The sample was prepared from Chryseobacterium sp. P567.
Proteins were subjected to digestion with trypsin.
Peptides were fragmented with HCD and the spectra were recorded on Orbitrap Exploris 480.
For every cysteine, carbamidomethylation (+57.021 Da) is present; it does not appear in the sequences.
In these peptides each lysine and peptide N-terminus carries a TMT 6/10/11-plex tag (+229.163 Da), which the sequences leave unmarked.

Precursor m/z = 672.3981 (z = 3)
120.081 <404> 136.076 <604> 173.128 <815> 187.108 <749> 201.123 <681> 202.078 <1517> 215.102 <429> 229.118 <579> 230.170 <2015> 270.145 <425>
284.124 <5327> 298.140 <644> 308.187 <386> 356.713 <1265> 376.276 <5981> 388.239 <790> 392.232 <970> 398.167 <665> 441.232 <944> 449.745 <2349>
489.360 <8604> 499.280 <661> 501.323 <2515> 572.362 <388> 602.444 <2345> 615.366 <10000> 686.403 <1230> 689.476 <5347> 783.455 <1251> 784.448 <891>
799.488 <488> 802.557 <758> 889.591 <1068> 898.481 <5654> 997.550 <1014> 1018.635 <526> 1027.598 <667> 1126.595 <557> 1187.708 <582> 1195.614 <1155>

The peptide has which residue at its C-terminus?
The residue is lysine (K).

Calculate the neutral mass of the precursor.
The value is 2014.172 Da, the product of (m/z − 1.00728) and 3.

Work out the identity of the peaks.
173.128 = internal-SI-CO, 187.108 = internal-DV-CO, 201.123 = internal-SI, 215.102 = internal-DV, 229.118 = internal-VE, 230.170 = intact tag, 284.124 = internal-PAD, 376.276 = y1, 388.239 = b2, 398.167 = internal-NPAD, 489.360 = y2, 501.323 = b3, 602.444 = y3, 615.366 = b4, 689.476 = y4, 783.455 = b6, 802.557 = y5, 889.591 = y6, 898.481 = b7, 997.550 = b8, 1018.635 = y7, 1126.595 = b9, 1195.614 = b10-H2O

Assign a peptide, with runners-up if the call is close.
SAINPADVESISILK (very strong)

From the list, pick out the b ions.
b2, b3, b4, b6, b7, b8 and b9.